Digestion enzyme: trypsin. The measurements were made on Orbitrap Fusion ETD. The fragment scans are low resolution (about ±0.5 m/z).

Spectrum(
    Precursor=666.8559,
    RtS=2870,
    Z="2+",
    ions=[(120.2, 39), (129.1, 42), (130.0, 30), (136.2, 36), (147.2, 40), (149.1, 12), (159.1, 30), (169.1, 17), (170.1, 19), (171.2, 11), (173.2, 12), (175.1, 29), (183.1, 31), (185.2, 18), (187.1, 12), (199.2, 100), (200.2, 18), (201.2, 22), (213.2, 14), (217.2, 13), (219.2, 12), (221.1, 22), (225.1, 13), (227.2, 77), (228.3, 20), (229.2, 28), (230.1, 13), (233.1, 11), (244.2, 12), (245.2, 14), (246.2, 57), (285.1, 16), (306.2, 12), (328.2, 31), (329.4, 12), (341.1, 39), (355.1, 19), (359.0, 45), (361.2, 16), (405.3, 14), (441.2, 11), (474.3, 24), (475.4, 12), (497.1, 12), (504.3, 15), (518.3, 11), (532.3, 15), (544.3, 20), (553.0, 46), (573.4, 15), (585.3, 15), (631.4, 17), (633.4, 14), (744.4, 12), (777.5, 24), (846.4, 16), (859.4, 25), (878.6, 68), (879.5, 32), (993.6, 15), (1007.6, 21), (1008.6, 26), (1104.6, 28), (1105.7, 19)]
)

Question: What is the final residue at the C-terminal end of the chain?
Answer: It is lysine (K).

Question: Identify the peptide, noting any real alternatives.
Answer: IDPETGFVLDVK (0.99)

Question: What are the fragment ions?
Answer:
147.2 → y1
246.2 → y2
361.2 → y3
474.3 → y4
573.4 → y5
777.5 → y7
878.6 → y8
1007.6 → y9
504.3 → y9++
1104.6 → y10
553.0 → y10++
859.4 → b8
129.1 → y1-H2O
201.2 → a2
585.3 → a6
229.2 → b2 or y2-NH3
120.2 → immonium F
879.5 → y8 13C
1105.7 → y10 13C

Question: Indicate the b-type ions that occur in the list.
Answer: b8.

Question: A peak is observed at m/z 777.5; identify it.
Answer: The signal at m/z 777.5 is annotated y7: the last 7 residues (GFVLDVK), charge 1+.